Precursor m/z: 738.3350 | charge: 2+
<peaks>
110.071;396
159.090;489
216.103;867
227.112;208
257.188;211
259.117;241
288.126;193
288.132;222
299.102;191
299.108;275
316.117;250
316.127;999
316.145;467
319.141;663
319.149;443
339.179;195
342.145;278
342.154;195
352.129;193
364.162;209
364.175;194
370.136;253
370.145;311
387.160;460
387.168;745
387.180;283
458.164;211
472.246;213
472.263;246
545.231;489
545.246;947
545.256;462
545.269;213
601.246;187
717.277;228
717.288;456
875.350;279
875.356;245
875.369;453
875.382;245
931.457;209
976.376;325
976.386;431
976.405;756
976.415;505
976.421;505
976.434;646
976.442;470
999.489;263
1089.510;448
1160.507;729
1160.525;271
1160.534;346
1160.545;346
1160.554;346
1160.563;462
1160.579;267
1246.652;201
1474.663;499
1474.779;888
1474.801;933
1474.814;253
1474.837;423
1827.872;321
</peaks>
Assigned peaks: 319.141 y2 +HY | 545.231 y4 +PE | 717.288 y6 +GD | 875.350 y8 +GT | 976.405 y9 +T | 545.246 y10²⁺ +I | 1160.525 y11 +A | 316.127 b2 +WE | 387.168 b3 +A | 288.132 a2 | 216.103 int. GTG | 364.162 int. PEH | 110.071 immonium H | 159.090 immonium W
Peptide call: WEAITGTGDPEHY [0.99]
Precursor error: +12.8 ppm
Cleavages seen: 7 of 12
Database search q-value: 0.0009
Protein: Cation-independent mannose-6-phosphate receptor (IGF2R, P11717)
Observed mass: 1474.655 Da

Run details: This sample is of Homo sapiens origin. Experimental condition: run type: fraction series; strain: IHW09063; material: HLA-homozygous B lymphoblastoid cells; medium: RPMI with 15% fetal bovine serum and sodium pyruvate; extract: HLA-DQ-bound peptides (SPVL3 antibody affinity eluate); fraction: RP-HPLC fraction 20. Measurement was carried out with no protease digestion. The experiment used TripleTOF 5600 as its mass spectrometer.